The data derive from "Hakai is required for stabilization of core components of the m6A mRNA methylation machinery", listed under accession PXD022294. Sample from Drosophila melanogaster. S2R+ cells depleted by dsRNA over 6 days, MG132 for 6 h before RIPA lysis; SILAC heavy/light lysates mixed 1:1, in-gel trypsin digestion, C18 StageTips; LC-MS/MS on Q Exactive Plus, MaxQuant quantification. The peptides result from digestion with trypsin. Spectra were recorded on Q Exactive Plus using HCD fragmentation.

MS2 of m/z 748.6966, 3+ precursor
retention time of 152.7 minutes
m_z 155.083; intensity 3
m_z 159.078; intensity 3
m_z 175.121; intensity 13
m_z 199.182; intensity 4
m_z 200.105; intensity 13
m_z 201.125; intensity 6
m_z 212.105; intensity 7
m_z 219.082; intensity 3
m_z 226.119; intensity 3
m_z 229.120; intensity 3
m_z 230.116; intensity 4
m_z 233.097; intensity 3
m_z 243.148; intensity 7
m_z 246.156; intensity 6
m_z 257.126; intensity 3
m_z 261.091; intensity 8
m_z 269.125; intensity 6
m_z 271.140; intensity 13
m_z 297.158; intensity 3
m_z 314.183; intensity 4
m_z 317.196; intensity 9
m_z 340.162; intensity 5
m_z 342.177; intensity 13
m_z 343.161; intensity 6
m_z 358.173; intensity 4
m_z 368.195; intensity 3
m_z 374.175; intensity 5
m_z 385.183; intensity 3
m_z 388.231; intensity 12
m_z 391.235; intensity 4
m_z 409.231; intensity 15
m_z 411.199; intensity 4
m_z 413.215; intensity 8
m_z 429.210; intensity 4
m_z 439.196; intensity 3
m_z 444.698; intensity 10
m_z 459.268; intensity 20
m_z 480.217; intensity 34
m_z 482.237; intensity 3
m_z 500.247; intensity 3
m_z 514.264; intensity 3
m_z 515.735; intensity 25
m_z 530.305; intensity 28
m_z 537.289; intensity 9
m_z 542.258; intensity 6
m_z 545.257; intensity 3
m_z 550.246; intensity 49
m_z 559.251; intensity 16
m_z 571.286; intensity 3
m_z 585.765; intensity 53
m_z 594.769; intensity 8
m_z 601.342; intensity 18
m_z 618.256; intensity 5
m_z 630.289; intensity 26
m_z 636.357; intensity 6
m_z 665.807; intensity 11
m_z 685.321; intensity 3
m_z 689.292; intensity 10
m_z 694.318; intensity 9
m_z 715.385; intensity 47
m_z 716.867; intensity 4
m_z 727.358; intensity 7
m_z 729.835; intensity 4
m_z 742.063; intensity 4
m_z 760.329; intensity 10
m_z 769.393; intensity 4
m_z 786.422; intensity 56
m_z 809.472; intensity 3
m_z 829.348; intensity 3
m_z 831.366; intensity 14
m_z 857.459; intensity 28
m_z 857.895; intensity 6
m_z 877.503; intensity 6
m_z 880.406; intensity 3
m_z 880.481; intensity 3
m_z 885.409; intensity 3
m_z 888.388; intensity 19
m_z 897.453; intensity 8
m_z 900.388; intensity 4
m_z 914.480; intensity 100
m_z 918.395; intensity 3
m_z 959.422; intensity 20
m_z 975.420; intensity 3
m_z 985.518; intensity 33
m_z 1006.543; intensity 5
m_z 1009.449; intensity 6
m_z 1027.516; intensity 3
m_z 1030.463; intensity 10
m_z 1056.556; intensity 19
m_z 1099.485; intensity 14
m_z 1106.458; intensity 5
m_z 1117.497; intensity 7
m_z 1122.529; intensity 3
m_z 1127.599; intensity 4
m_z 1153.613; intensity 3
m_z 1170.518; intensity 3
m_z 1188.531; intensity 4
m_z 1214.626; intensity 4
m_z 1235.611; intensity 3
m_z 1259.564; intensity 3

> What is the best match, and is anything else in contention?
AAGAAAEM(ox)AAGAASAAAGAANAAAAAAR, almost certain, 99%

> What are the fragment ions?
m/z 175.121: y1
m/z 246.156: y2
m/z 317.196: y3
m/z 388.231: y4
m/z 459.268: y5
m/z 530.305: y6
m/z 601.342: y7
m/z 715.385: y8
m/z 786.422: y9
m/z 857.459: y10
m/z 914.480: y11
m/z 985.518: y12
m/z 1056.556: y13
m/z 1127.599: y14
m/z 1214.626: y15
m/z 200.105: b3
m/z 271.140: b4
m/z 342.177: b5
m/z 413.215: b6
m/z 542.258: b7
m/z 689.292: b8
m/z 760.329: b9
m/z 831.366: b10
m/z 888.388: b11
m/z 959.422: b12
m/z 1030.463: b13
m/z 1117.497: b14
m/z 1188.531: b15
m/z 1259.564: b16
m/z 769.393: y9-NH3
m/z 897.453: y11-NH3
m/z 1099.485: b14-H2O
m/z 1170.518: b15-H2O
m/z 243.148: a4
m/z 314.183: a5
m/z 514.264: a7
m/z 159.078: internal AS
m/z 212.105: internal AAS-H2O
m/z 219.082: internal M(ox)A
m/z 230.116: internal AAS
m/z 257.126: internal AAN
m/z 343.161: internal AAAE

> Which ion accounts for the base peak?
m/z 914.480 represents y11, namely the last 11 residues (GAANAAAAAAR), charge 1+.

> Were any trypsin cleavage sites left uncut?
Zero missed sites.

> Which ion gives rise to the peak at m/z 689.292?
Identity of m/z 689.292: b8 - the first 8 residues (AAGAAAEM), charge 1+.